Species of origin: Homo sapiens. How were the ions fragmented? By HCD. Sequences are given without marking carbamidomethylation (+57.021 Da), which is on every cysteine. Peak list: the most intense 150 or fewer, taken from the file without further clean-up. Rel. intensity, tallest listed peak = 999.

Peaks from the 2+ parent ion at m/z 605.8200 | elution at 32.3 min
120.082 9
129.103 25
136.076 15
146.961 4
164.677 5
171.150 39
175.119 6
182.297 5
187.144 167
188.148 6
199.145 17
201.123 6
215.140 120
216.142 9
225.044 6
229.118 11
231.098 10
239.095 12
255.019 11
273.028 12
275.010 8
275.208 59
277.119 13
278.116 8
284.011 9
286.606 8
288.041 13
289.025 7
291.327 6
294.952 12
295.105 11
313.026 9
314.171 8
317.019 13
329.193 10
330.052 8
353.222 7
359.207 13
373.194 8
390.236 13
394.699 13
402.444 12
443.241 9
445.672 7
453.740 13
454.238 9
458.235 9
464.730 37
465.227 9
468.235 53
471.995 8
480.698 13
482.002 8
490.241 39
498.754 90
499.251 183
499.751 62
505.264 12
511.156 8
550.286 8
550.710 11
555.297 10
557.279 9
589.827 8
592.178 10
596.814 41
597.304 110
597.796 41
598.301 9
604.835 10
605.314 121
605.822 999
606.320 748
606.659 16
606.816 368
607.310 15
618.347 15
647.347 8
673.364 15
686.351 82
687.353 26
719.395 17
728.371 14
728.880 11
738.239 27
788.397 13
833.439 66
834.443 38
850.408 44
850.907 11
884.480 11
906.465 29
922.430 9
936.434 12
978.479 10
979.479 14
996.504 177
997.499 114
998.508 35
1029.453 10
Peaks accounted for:
y1-H2O 129.103
immonium Y 136.076
a2 187.144
a2 M+1 188.148
int(LD-CO) 201.123
b2 215.140
b2 M+1 216.142
int(LD) 229.118
y2 275.208
int(YN) 278.116
y3 390.236
y8-NH3²⁺ 490.241
y8²⁺ 498.754
y4 505.264
y9²⁺ 555.297
precursor-H2O²⁺ 596.814
precursor-NH3²⁺ 597.304
precursor²⁺ 605.822
precursor²⁺ M+1 606.320
y5 618.347
y6 719.395
y7 833.439
y7 M+1 834.443
b8 936.434
y8-NH3 979.479
y8 996.504
y8 M+1 997.499
y8 M+2 998.508
ID: TLYNTLDDKK, 99%
Modifications: none; Chemical formula: C53H87N13O19; Calculated monoisotopic mass: 1209.6241 Da; Bond coverage: 8 of 9; Protein's organism: Homo sapiens; Residues whose order the peaks leave open: none